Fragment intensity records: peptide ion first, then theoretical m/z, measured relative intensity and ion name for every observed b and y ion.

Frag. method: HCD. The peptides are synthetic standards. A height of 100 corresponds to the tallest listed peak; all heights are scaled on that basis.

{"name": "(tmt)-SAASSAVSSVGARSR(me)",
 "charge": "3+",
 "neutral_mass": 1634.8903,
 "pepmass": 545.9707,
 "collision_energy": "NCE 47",
 "peak_list": [[189.135, 23, "y1"], [276.167, 8, "y2"], [280.667, 3, "y5²⁺"], [317.202, 21, "b1"], [330.201, 4, "y6²⁺"], [373.717, 7, "y7²⁺"], [388.239, 44, "b2"], [417.233, 9, "y8²⁺"], [459.276, 47, "b3"], [466.767, 9, "y9²⁺"], [502.286, 4, "y10²⁺"], [545.802, 2, "y11²⁺"], [546.308, 65, "b4"], [560.326, 10, "y5"], [589.318, 4, "y12²⁺"], [624.836, 4, "y13²⁺"], [633.341, 100, "b5"], [659.395, 6, "y6"], [660.355, 4, "y14²⁺"], [704.378, 71, "b6"], [724.389, 4, "b14²⁺"], [746.427, 7, "y7"], [803.446, 13, "b7"], [833.459, 13, "y8"], [890.478, 3, "b8"], [932.527, 3, "y9"], [1003.564, 3, "y10"]]}

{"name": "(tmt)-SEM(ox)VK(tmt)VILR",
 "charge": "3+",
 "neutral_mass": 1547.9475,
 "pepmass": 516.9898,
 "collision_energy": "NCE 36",
 "peak_list": [[175.119, 100, "y1"], [288.203, 4, "y2"], [317.202, 8, "b1"], [401.287, 4, "y3"], [429.310, 4, "y5²⁺"], [446.245, 16, "b2"], [478.845, 12, "y6²⁺"], [500.355, 4, "y4"], [525.307, 28, "b5²⁺"], [574.841, 36, "b6²⁺"], [593.280, 8, "b3"], [631.383, 32, "b7²⁺"], [687.925, 24, "b8²⁺"]]}

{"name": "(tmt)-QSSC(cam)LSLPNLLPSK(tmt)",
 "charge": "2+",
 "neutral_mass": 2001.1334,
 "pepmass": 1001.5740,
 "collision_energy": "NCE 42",
 "peak_list": [[358.229, 32, "b1"], [376.276, 34, "y1"], [445.261, 15, "b2"], [463.308, 11, "y2"], [532.293, 14, "b3"], [560.361, 100, "y3"], [673.445, 13, "y4"], [692.323, 31, "b4"], [786.529, 2, "y5"], [805.408, 24, "b5"], [892.440, 43, "b6"], [997.624, 6, "y7"], [1005.524, 14, "b7"], [1216.619, 5, "b9"], [1329.703, 2, "b10"]]}

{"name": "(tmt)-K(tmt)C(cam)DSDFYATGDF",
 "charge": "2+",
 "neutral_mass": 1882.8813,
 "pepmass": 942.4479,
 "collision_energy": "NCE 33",
 "peak_list": [[166.086, 13, "y1"], [281.113, 13, "y2"], [338.135, 3, "y3"], [439.182, 6, "y4"], [587.428, 10, "b1"], [606.310, 84, "b6²⁺"], [687.842, 100, "b7²⁺"], [723.360, 73, "b8²⁺"], [773.884, 21, "b9²⁺"], [802.395, 8, "b10²⁺"], [859.908, 44, "b11²⁺"], [862.486, 13, "b3"], [949.518, 2, "b4"], [1064.545, 26, "b5"], [1211.613, 13, "b6"], [1374.676, 8, "b7"], [1445.714, 5, "b8"]]}

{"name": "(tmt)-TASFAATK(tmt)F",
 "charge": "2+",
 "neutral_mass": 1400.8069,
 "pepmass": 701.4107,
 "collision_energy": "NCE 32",
 "peak_list": [[331.218, 51, "b1"], [402.255, 48, "b2"], [489.287, 43, "b3"], [523.344, 35, "y2"], [618.871, 100, "b8²⁺"], [624.392, 54, "y3"], [636.355, 49, "b4"], [695.429, 72, "y4"], [707.393, 74, "b5"], [766.466, 61, "y5"], [778.430, 54, "b6"], [879.477, 44, "b7"], [913.534, 52, "y6"], [1000.567, 78, "y7"], [1071.604, 75, "y8"]]}

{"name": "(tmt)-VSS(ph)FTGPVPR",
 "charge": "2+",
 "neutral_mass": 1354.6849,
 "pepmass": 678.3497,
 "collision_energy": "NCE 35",
 "peak_list": [[175.119, 85, "y1"], [272.172, 86, "y2"], [329.239, 100, "b1"], [387.219, 7, "y7²⁺"], [416.271, 37, "b2"], [468.293, 24, "y4"], [525.314, 60, "y5"], [626.362, 30, "y6"], [773.430, 55, "y7"], [888.407, 12, "b6"]]}

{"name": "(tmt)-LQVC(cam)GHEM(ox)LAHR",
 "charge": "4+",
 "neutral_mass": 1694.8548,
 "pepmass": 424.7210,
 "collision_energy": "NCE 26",
 "peak_list": [[156.593, 4, "y2²⁺"], [175.119, 14, "y1"], [192.111, 2, "y3²⁺"], [303.817, 3, "y7³⁺"], [312.178, 32, "y2"], [322.824, 2, "y8³⁺"], [343.254, 39, "b1"], [376.168, 10, "y9³⁺"], [383.215, 23, "y3"], [386.692, 2, "y6²⁺"], [409.190, 2, "y10³⁺"], [455.222, 22, "y7²⁺"], [462.750, 2, "b6²⁺"], [471.313, 100, "b2"], [483.732, 48, "y8²⁺"], [496.299, 8, "y4"], [527.271, 10, "b7²⁺"], [563.748, 95, "y9²⁺"], [570.381, 25, "b3"], [600.789, 25, "b8²⁺"], [613.282, 28, "y10²⁺"], [643.334, 8, "y5"], [657.331, 7, "b9²⁺"], [692.849, 1, "b10²⁺"], [730.412, 1, "b4"], [772.377, 10, "y6"], [787.433, 2, "b5"], [909.436, 1, "y7"], [966.457, 2, "y8"]]}

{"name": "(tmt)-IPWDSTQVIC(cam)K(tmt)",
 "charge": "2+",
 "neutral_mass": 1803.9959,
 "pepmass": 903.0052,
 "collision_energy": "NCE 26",
 "peak_list": [[343.254, 100, "b1"], [376.276, 7, "y1"], [440.307, 2, "b2"], [536.306, 14, "y2"], [626.386, 2, "b3"], [649.390, 12, "y3"], [731.882, 29, "y10²⁺"], [741.413, 22, "b4"], [748.459, 6, "y4"], [828.445, 2, "b5"], [876.517, 4, "y5"], [929.493, 2, "b6"], [977.565, 3, "y6"], [1057.552, 2, "b7"], [1064.597, 21, "y7"], [1156.620, 4, "b8"], [1179.624, 5, "y8"], [1269.704, 3, "b9"], [1365.703, 2, "y9"], [1429.735, 1, "b10"], [1462.756, 60, "y10"]]}